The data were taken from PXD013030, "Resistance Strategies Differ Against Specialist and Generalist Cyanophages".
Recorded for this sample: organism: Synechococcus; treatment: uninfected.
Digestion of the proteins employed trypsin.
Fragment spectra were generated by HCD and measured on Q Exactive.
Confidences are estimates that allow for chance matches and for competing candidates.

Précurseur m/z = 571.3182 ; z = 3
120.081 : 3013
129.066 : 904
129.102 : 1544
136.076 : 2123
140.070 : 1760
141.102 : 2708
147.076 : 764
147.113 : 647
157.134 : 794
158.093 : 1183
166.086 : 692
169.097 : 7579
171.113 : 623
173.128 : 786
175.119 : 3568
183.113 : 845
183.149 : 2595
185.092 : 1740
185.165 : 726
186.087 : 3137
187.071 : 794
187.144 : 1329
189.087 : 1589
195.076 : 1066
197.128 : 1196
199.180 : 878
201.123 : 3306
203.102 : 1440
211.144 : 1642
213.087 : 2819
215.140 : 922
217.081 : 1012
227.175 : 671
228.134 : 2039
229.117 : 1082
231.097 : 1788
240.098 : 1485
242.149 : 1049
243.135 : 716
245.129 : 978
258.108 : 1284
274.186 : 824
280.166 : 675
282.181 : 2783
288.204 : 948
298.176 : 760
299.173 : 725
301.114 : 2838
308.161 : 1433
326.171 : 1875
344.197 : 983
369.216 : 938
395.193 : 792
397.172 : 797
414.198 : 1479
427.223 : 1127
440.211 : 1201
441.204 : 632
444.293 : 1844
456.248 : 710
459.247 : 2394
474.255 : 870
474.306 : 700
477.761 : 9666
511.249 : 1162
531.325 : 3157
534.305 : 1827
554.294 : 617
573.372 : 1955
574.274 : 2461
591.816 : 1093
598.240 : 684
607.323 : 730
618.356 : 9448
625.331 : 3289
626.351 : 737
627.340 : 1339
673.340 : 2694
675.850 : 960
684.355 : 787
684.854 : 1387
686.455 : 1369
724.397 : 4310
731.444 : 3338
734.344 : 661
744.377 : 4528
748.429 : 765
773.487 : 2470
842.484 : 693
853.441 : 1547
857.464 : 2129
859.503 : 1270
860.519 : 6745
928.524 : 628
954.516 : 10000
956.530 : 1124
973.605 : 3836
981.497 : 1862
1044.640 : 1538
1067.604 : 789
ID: LPQGSAAVEQLSSGVLR (very high)
Mods: none
Monoisotopic mass: 1710.9264 Da
Share of listed intensity explained: 23%
Backbone bonds with an ion: 11 of 16
Precursor neutral mass: 1710.933 Da
Stretches of unproven order: L1-P2, Q3-A6, G14-V15
Peaks accounted for: 158.093 -> y1-NH3, 175.119 -> y1, 183.149 -> a2, 211.144 -> b2, 242.149 -> internal AAV, 288.204 -> y2, 444.293 -> y4, 531.325 -> y5, 554.294 -> b6, 607.323 -> b7-H2O, 618.356 -> y6, 625.331 -> b7, 724.397 -> b8, 731.444 -> y7, 853.441 -> b9, 859.503 -> y8, 981.497 -> b10